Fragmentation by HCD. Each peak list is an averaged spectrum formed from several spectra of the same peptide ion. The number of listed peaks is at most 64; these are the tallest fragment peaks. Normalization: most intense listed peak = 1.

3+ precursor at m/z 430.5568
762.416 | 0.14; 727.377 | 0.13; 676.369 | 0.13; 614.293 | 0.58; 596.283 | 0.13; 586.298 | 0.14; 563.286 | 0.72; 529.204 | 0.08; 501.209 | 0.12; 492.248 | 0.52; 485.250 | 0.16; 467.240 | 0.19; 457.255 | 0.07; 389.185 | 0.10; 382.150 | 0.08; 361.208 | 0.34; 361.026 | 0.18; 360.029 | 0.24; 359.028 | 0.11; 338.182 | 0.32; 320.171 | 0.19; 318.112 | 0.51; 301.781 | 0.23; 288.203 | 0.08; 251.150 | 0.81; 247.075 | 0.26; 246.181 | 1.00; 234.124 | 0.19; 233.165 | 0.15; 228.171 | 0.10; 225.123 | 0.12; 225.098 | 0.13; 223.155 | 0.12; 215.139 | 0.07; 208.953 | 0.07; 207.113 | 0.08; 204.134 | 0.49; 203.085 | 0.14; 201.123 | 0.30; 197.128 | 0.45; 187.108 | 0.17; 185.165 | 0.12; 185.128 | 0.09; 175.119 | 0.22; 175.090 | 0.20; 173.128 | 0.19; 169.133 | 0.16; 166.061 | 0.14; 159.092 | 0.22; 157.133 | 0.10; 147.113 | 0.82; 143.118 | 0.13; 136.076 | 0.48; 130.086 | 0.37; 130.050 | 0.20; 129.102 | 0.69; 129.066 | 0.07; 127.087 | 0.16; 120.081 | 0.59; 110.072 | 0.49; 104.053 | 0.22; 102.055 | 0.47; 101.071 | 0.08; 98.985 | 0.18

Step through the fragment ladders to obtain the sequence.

The precursor sits at m/z 430.5568 with charge 3+, so the neutral mass is 1288.649 Da.

y ions, from the C-terminus, starting at water plus a proton (19.018):
y1 147.113: +128.095 = K
y2 246.181: +99.068 = V
y3 361.208: +115.027 = D
y4 492.248: +131.040 = M
y5 563.286: +71.038 = A
y6 676.369: +113.083 = L/I
What remains between the final y ion and the whole peptide (MH+)? 613.29 = unidentified residues

b ladder, starting at 1.007 for a proton, read from the N-terminus:
b2 251.150: +250.143 = a gap that may be H + L/I (this step gives no order)
b3 338.182: +87.032 = S
b4 485.250: +147.068 = F
b5 614.293: +129.043 = E
b6 727.377: +113.084 = L/I

From these steps alone: <250.143>SFELAMDVK. Mass does not tell L from I, so L stands for either.

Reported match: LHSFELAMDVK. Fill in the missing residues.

LH accounts for the 250.143 gap (calc. 250.143).
Its calculated mass is 1288.649 Da, and the precursor gives 1288.649.

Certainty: high
Explained peaks: 102.055 = immonium E; 104.053 = immonium M; 110.072 = immonium H; 120.081 = immonium F; 129.102 = y1-H2O; 130.086 = y1-NH3; 147.113 = y1; 157.133 = internal LA-CO; 175.090 = internal AM-CO; 185.128 = internal LA; 203.085 = internal AM; 223.155 = a2; 225.098 = internal HS; 228.171 = y2-H2O; 234.124 = b4-H2O(2+); 246.181 = y2; 247.075 = internal MD; 251.150 = b2; 318.112 = internal AMD; 320.171 = b3-H2O; 338.182 = b3; 361.208 = y3; 457.255 = a4; 467.240 = b4-H2O; 485.250 = b4; 492.248 = y4; 501.209 = internal HSFE; 563.286 = y5; 586.298 = a5; 596.283 = b5-H2O; 614.293 = b5; 676.369 = y6; 727.377 = b6